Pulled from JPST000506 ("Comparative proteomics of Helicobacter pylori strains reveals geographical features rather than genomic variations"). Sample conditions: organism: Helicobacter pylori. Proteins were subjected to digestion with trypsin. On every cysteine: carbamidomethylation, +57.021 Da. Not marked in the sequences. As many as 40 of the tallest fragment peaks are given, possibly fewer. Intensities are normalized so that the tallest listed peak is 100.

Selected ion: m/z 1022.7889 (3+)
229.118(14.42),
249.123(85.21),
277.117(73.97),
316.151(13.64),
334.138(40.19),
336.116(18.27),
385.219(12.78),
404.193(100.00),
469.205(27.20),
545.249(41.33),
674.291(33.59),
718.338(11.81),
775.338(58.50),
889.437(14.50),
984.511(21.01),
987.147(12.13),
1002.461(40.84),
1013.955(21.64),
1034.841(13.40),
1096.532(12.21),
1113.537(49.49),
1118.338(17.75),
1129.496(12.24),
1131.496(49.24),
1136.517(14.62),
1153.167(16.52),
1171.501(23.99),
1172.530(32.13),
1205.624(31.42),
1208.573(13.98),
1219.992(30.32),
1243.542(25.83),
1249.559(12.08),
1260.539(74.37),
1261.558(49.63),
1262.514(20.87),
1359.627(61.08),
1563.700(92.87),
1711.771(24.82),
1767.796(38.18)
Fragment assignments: internal-DL at 229.118; a2 at 249.123; b2 at 277.117; internal-DLS at 316.151; b3 at 334.138; internal-GYD at 336.116; y3 at 385.219; y4 at 545.249; y5 at 674.291; y6 at 775.338; y8 at 1002.461; y17 2+ at 1013.955; y9 at 1131.496; b10 at 1171.501; y10-NH3 at 1243.542; y10 at 1260.539; y11 at 1359.627; y13 at 1563.700; y15 at 1767.796
Candidates:
  FEGYDLSDIMQGFGFVEENLTECTHK | 0.99
Modified residues: only the fixed ones
Chemical formula: C135H196N32O46S2
Calculated monoisotopic mass: 3065.3423 Da
Bonds covered: 14 of 25